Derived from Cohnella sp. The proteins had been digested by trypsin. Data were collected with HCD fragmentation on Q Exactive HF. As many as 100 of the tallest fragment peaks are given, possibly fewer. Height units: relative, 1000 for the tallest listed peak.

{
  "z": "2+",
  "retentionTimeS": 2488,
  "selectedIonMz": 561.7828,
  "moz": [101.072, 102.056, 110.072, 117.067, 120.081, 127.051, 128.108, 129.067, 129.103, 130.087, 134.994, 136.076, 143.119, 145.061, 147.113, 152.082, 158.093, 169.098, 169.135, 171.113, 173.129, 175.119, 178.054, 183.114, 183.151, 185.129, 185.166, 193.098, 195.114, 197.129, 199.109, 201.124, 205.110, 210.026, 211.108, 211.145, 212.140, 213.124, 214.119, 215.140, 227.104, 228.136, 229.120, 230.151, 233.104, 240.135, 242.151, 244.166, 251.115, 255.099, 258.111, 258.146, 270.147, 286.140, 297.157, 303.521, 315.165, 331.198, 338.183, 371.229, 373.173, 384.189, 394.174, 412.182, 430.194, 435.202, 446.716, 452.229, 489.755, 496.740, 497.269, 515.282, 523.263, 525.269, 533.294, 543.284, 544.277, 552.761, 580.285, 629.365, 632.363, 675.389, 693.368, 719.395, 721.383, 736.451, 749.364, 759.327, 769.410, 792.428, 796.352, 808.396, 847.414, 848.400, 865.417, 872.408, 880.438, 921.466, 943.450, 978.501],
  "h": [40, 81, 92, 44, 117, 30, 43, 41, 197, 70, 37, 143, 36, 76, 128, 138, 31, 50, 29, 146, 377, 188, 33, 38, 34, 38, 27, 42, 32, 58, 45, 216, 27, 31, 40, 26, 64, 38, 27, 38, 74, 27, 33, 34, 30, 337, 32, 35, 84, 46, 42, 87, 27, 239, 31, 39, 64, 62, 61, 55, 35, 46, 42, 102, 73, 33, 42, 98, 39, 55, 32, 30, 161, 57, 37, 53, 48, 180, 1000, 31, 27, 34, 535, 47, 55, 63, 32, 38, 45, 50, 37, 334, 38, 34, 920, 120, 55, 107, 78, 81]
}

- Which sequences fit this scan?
  GSLGDLGANYR
Match confidence: near certain, 99%

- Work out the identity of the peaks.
  * 580.285 = y5
* 865.417 = y8
* 693.368 = y6
* 173.129 = internal SL-CO
* 240.135 = b3-H2O
* 808.396 = y7
* 286.140 = internal LGD
* 201.124 = internal SL
* 175.119 = y1
* 523.263 = y4
* 171.113 = internal LG
* 136.076 = immonium Y
* 412.182 = b5-H2O
* 452.229 = y3
* 258.146 = b3
* 978.501 = y9
* 145.061 = b2
* 430.194 = b5
* 315.165 = b4
* 338.183 = y2
* 525.269 = b6-H2O
* 117.067 = a2
* 129.067 = internal GA
* 101.072 = internal GA-CO
* 489.755 = y9++
* 183.114 = internal SL-H2O
* 847.414 = y8-H2O
* 143.119 = internal LG-CO
* 373.173 = internal SLGD
* 230.151 = a3
* 229.120 = internal DL
* 435.202 = y3-NH3
* 242.151 = internal LGA
* 297.157 = b4-H2O
* 158.093 = y1-NH3
* 127.051 = b2-H2O

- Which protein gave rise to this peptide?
  DUF1499 domain-containing protein (KB449_08115, A0ABT6TGI4, Cohnella hashimotonis), residues 99 to 109.

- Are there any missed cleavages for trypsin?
  The peptide contains none.

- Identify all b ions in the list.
  b2, b3, b4 and b5.